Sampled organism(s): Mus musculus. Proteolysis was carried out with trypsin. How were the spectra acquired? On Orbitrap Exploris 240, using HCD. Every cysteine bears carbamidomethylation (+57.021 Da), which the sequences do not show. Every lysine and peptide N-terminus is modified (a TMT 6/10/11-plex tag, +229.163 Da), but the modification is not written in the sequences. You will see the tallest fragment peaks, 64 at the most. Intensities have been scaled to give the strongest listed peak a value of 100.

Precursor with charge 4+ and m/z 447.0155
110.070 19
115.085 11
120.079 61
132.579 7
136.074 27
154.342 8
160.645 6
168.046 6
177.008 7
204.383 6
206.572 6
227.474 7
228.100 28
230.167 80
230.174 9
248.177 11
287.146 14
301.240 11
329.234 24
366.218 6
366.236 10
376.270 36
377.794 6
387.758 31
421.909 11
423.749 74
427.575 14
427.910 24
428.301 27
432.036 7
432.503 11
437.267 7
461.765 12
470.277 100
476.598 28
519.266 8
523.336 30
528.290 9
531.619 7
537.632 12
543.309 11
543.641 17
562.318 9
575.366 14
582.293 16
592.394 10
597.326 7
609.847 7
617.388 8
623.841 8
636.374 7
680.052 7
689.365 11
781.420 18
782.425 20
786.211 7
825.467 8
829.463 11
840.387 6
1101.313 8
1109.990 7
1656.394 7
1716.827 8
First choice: VVFRDPYRFK [almost certain, 99%]
Calculated mass: 1784.0503 Da; Explained intensity: 51%; Backbone bonds with an ion: 7 of 9; Order taken from the database: P6-R8
Ions assigned:
110.070 19 unassigned
115.085 11 unassigned
120.079 61 imm F
132.579 7 unassigned
136.074 27 imm Y
154.342 8 unassigned
160.645 6 unassigned
168.046 6 unassigned
177.008 7 unassigned
204.383 6 unassigned
206.572 6 unassigned
227.474 7 unassigned
228.100 28 unassigned
230.167 80 tag ion
230.174 9 unassigned
248.177 11 unassigned
287.146 14 unassigned
301.240 11 a1
329.234 24 b1
366.218 6 unassigned
366.236 10 b4^2
376.270 36 y1
377.794 6 unassigned
387.758 31 unassigned
421.909 11 unassigned
423.749 74 b5^2
427.575 14 unassigned
427.910 24 unassigned
428.301 27 b2
432.036 7 unassigned
432.503 11 unassigned
437.267 7 unassigned
461.765 12 y5-NH3^2
470.277 100 y5^2
476.598 28 unassigned
519.266 8 unassigned
523.336 30 y2
528.290 9 unassigned
531.619 7 unassigned
537.632 12 unassigned
543.309 11 unassigned
543.641 17 unassigned
562.318 9 unassigned
575.366 14 b3
582.293 16 unassigned
592.394 10 unassigned
597.326 7 y7-NH3^2
609.847 7 unassigned
617.388 8 unassigned
623.841 8 unassigned
636.374 7 unassigned
680.052 7 unassigned
689.365 11 unassigned
781.420 18 unassigned
782.425 20 unassigned
786.211 7 unassigned
825.467 8 y4-NH3
829.463 11 b5-NH3
840.387 6 unassigned
1101.313 8 unassigned
1109.990 7 unassigned
1656.394 7 unassigned
1716.827 8 unassigned